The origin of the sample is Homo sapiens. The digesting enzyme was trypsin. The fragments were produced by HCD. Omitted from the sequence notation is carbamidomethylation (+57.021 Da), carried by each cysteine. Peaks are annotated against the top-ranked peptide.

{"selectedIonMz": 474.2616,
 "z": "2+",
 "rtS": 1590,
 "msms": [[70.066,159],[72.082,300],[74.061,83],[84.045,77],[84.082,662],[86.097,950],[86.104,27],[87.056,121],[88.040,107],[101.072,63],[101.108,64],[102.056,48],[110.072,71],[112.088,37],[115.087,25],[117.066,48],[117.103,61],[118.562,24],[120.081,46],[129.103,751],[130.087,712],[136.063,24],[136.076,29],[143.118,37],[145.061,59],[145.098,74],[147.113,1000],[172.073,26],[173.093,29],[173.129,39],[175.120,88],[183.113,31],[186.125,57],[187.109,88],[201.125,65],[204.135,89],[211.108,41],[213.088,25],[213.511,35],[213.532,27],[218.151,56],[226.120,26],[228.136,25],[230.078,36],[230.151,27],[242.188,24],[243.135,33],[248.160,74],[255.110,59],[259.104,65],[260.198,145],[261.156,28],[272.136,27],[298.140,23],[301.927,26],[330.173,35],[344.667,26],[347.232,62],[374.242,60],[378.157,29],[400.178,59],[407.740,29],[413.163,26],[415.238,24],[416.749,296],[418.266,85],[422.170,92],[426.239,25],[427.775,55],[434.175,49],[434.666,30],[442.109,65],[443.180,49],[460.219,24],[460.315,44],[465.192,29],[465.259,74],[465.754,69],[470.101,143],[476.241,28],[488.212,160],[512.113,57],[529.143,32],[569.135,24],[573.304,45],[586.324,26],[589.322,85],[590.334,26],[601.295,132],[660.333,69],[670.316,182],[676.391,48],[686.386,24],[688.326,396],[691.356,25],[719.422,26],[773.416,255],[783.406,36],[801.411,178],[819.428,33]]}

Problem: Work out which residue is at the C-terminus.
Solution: K, lysine.

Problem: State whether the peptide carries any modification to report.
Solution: The answer is no.

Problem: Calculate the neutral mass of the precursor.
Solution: Subtract 1.00728 from the m/z and multiply the result by 2: 946.509 Da.

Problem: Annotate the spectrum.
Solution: y1 +K 147.113, y2 +L 260.198, y3 +S 347.232, y4 +L 460.315, y6 +SE 676.391, y7^2 +R 416.749, b2 +DR 272.136, b4 +SE 488.212, b5 +L 601.295, b6 +S 688.326, b6^2 344.667, b7 +L 801.411, y1-H2O 129.103, y1-NH3 130.087, y2-H2O 242.188, y7-H2O^2 407.740, b2-NH3 255.110, b6-H2O 670.316, b7-H2O 783.406, a1 88.040, a4 460.219, a5 573.304, a6 660.333, a7 773.416, parent-H2O^2 465.259, parent-NH3^2 465.754, int LS-CO 173.129, int LS-H2O 183.113, int LS 201.125, int EL 243.135, imm. E-H2O 84.045, imm. K-NH3 84.082, imm. L/I 86.097, imm. K 101.108, imm. E 102.056, imm. R-NH3 112.088

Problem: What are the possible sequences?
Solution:
1) DRSELSLK: near certain, 99%

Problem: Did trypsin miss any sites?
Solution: Cleavage did not occur after R2; the total is 1.